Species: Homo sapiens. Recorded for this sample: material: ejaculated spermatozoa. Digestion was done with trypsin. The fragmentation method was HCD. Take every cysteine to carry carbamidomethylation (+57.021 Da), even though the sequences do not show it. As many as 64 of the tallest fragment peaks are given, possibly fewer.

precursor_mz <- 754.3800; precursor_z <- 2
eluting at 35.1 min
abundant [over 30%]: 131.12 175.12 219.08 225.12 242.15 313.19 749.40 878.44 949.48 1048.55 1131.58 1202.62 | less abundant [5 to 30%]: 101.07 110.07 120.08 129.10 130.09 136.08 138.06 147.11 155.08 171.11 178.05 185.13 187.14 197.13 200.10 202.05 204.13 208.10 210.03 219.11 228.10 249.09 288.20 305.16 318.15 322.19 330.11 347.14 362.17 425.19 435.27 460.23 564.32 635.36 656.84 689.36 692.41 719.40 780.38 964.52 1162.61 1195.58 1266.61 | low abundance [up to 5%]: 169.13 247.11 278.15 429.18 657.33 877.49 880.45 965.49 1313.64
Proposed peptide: IQAM[+15.9949]VAENAELFR
Estimated probability: 99%
Close rivals: nothing close
Formula: C65H106N18O21S
Precursor error: -3.1 ppm
Precursor neutral mass: 1506.745 Da
Annotation:
101.07	immonium Q
120.08	immonium F
171.11	int. VA
175.12	y1
200.10	int. QA
219.08	int. AM[+15.9949]
219.11	int. M[+15.9949]V-CO
225.12	b2-NH3
242.15	b2
247.11	int. M[+15.9949]V
305.16	y2-NH3
313.19	b3
318.15	int. AM[+15.9949]V
322.19	y2
347.14	int. QAM[+15.9949]
435.27	y3
460.23	b4
564.32	y4
635.36	y5
749.40	y6
878.44	y7
880.45	b9-CH4SO
949.48	y8
1048.55	y9
1131.58	y10-CH4SO
1195.58	y10
1202.62	y11-CH4SO
1266.61	y11